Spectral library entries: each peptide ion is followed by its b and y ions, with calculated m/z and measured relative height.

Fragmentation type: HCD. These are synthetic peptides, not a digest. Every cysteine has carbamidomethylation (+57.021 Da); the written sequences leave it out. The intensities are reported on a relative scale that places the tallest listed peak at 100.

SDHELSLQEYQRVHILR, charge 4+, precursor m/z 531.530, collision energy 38
175.1190   58 "y1",
269.6766   6 "y4^2+",
288.2030   17 "y2",
340.1252   36 "b3",
397.2614   6 "y6^2+",
401.2871   20 "y3",
461.2907   23 "y7^2+",
469.1678   60 "b4",
538.3460   27 "y4",
542.8223   70 "y8^2+",
582.2518   31 "b5",
607.3436   100 "y9^2+",
637.4144   18 "y5",
669.2839   46 "b6",
671.3729   58 "y10^2+",
727.9150   7 "y11^2+",
771.4310   8 "y12^2+",
782.3679   7 "b7"

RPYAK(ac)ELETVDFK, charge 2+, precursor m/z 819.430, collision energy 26
147.1128   18 "y1",
254.1611   2 "b2",
294.1812   85 "y2",
409.2082   22 "y3",
450.7505   2 "b7^2+",
488.2616   1 "b4",
508.2766   7 "y4",
515.2719   7 "b8^2+",
565.7957   8 "b9^2+",
609.3243   11 "y5",
658.3671   5 "b5",
672.8433   19 "b11^2+",
741.3798   2 "y12^2+",
787.4097   14 "b6",
851.4509   5 "y7",
900.4938   8 "b7",
1029.5364   21 "b8",
1130.5841   13 "b9",
1229.6525   23 "b10",
1344.6794   100 "b11",
1384.6995   2 "y11",
1481.7522   4 "y12",
1491.7478   19 "b12"

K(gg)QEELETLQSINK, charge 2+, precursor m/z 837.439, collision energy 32
147.1128   23 "y1",
261.1557   87 "y2",
371.2037   55 "b2",
374.2398   20 "y3",
461.2718   94 "y4",
500.2463   32 "b3",
589.3304   40 "y5",
629.2889   30 "b4",
702.4145   19 "y6",
803.4622   48 "y7",
871.4156   23 "b6",
932.5048   59 "y8",
1045.5887   47 "y9",
1085.5474   28 "b8",
1174.6313   47 "y10",
1303.6740   100 "y11"

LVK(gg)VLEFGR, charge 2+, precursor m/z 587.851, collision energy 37
175.1190   12 "y1",
213.1598   10 "b2",
232.1404   9 "y2",
379.2088   31 "y3",
455.2976   23 "b3",
481.7745   10 "y7^2+",
508.2514   29 "y4",
531.3087   4 "y8^2+",
554.3660   2 "b4",
621.3355   84 "y5",
720.4039   100 "y6",
962.5418   76 "y7",
1061.6102   8 "y8"

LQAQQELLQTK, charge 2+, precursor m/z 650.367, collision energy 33
147.1128   7 "y1",
242.1499   100 "b2",
248.1605   26 "y2",
313.1870   23 "b3",
376.2191   26 "y3",
441.2456   5 "b4",
489.3031   34 "y4",
494.2771   1 "y8^2+",
569.3042   2 "b5",
593.8250   2 "y10^2+",
602.3872   23 "y5",
698.3468   5 "b6",
731.4298   22 "y6",
811.4308   6 "b7",
859.4883   29 "y7",
924.5149   1 "b8",
987.5469   20 "y8",
1058.5841   99 "y9",
1186.6426   1 "y10"

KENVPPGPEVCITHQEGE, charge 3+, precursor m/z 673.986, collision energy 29
148.0604   46 "y1",
205.0819   36 "y2",
258.1448   17 "b2",
372.1878   6 "b3",
410.2216   5 "b8^2+",
462.1831   11 "y4",
471.2562   100 "b4",
474.7429   13 "b9^2+",
487.2058   5 "y8^2+",
524.2771   10 "b10^2+",
568.3090   24 "b5",
599.2420   19 "y5",
604.2924   5 "b11^2+",
649.7877   13 "y11^2+",
660.8345   7 "b12^2+",
700.2897   46 "y6",
722.3832   64 "b7",
726.8248   12 "y13^2+",
775.3512   72 "y14^2+",
813.3737   30 "y7",
843.9171   7 "b15^2+",
908.4384   24 "b16^2+",
936.9491   7 "b17^2+",
948.4785   46 "b9",
973.4044   45 "y8",
1047.5470   14 "b10",
1072.4728   21 "y9"

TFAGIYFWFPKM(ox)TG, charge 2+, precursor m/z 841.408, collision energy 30
177.0870   3 "y2",
249.1234   35 "b2",
320.1605   11 "b3",
324.1224   11 "y3",
377.1819   24 "b4",
452.2173   10 "y4",
490.2660   8 "b5",
549.2701   100 "y5",
653.3293   2 "b6",
696.3385   37 "y6",
800.3978   3 "b7",
882.4178   13 "y7",
986.4771   3 "b8",
1029.4862   13 "y8",
1133.5455   2 "b9",
1192.5496   20 "y9",
1362.6552   5 "y11",
1433.6923   8 "y12"

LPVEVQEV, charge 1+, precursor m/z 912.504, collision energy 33
118.0863   9 "y1",
211.1441   32 "b2",
247.1288   3 "y2",
310.2125   29 "b3",
375.1874   5 "y3",
439.2551   100 "b4",
538.3235   32 "b5",
666.3821   19 "b6",
795.4247   15 "b7",
799.4196   4 "y7"

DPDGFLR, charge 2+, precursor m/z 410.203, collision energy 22
175.1190   17 "y1",
213.0870   27 "b2",
288.2030   19 "y2",
304.1635   2 "y5^2+",
328.1139   20 "b3",
352.6899   100 "y6^2+",
385.1354   5 "b4",
435.2714   12 "y3",
492.2929   54 "y4",
532.2038   3 "b5",
607.3198   90 "y5",
645.2878   2 "b6",
704.3726   3 "y6"

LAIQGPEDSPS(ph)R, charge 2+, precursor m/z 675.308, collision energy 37
175.1190   64 "y1",
185.1284   100 "b2",
298.2125   17 "b3",
924.3459   28 "y8"